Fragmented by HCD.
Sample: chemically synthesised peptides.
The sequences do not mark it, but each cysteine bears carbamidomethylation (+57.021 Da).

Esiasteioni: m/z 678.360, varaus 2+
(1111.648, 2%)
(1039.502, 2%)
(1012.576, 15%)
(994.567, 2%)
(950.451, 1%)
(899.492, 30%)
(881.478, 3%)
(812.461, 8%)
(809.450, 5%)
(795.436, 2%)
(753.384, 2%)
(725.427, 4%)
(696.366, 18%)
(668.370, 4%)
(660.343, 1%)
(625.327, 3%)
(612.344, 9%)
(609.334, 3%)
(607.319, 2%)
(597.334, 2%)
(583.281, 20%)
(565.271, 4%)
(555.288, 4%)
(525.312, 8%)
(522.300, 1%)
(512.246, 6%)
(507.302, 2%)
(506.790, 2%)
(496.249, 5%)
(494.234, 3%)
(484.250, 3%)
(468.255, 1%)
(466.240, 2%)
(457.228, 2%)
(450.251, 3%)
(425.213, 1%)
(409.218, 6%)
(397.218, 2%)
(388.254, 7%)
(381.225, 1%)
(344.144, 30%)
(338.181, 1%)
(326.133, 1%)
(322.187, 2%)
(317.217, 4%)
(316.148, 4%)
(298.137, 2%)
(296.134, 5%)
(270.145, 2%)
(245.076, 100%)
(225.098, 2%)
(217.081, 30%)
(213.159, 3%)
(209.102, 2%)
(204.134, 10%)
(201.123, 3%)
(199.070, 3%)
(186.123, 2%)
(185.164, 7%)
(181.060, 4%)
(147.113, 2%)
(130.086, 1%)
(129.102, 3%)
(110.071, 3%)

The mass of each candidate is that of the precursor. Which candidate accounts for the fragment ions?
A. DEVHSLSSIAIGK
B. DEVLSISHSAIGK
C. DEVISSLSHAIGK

Choice C, DEVISSLSHAIGK.

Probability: 0.99
Assigned peaks: b2 245.076; y9 899.492; a2 217.081; b3 344.144; y10 1012.576; y2 204.134; y6 612.344; y8 812.461; y5 525.312; y4 388.254; int. VI-CO 185.164; int. LSHA 409.218; int. SHA 296.134; y7 725.427; y3 317.217; a3 316.148; int. IS 201.123; immonium H 110.071; y9++ 450.251; y1-H2O 129.102; int. VI 213.159; y9-H2O 881.478; y11 1111.648; y8-NH3 795.436; int. SH 225.098; int. HA 209.102; y1 147.113; b4 457.228; int. HAI 322.187; y10-H2O 994.567; y10++ 506.790; b10 1039.502; y2-H2O 186.123; b3-H2O 326.133; int. SLSH 425.213; b9-H2O 950.451; int. LSH 338.181; y1-NH3 130.086